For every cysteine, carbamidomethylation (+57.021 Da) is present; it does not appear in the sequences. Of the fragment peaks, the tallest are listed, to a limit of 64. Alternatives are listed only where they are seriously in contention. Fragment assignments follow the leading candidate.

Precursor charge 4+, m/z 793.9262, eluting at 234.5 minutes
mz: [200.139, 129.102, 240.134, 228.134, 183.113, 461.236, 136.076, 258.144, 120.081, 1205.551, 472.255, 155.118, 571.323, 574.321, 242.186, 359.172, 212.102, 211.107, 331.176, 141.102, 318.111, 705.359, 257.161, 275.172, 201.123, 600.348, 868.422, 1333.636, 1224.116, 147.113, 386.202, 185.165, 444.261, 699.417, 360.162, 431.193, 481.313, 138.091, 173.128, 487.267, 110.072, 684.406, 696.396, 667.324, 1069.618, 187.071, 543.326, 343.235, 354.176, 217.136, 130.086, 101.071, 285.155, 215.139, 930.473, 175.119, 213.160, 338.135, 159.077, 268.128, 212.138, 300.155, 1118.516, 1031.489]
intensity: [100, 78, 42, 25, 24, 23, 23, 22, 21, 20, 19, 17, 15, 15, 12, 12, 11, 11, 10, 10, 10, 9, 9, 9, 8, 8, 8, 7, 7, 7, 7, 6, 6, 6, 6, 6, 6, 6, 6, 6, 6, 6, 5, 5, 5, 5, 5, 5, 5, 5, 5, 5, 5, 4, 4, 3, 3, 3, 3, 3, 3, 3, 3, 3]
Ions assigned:
| m/z | ion |
|---|---|
| 101.071 | imm(Q) |
| 120.081 | imm(F) |
| 129.102 | y1-H2O |
| 130.086 | y1-NH3 |
| 136.076 | imm(Y) |
| 138.091 | y2++ |
| 147.113 | y1 |
| 159.077 | internal-DA-CO |
| 173.128 | internal-SL-CO |
| 183.113 | internal-SL-H2O |
| 185.165 | internal-LV-CO |
| 187.071 | internal-DA |
| 200.139 | a2 |
| 201.123 | internal-SL |
| 211.107 | b2-NH3 |
| 212.102 | internal-PGG |
| 213.160 | internal-LV |
| 228.134 | b2 |
| 242.186 | internal-LK |
| 257.161 | a3 |
| 258.144 | y2-NH3 |
| 268.128 | b3-NH3 |
| 275.172 | y2 |
| 285.155 | b3 |
| 300.155 | internal-DAL |
| 318.111 | internal-MDA |
| 338.135 | internal-SSY |
| 354.176 | b4-H2O |
| 359.172 | internal-PGGF |
| 386.202 | y3-H2O |
| 431.193 | internal-IMDA |
| 461.236 | y4 |
| 472.255 | internal-PGGFL |
| 571.323 | internal-PGGFLV |
| 574.321 | y5 |
| 667.324 | y11++ |
| 705.359 | y6 |
| 868.422 | y7 |
| 1031.489 | y8 |
| 1118.516 | y9 |
| 1205.551 | y10 |
| 1224.116 | y22++ |
| 1333.636 | y11 |
Call: NLGSLLKPGGFLVIMDALKSSYYMIGEQK (confidence 90%)
Modified residues: none
Formula: C145H234N34O41S2
Calculated monoisotopic mass: 3171.6712 Da
Share of listed intensity explained: 78%
Bonds covered: 13 of 28
Protein match: Nicotinamide N-methyltransferase (NNMT, P40261)
Organism: Homo sapiens
Neutral mass: 3171.676 Da

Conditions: The sample was taken from Homo sapiens. The proteins were cleaved with trypsin. Dissociation method: HCD.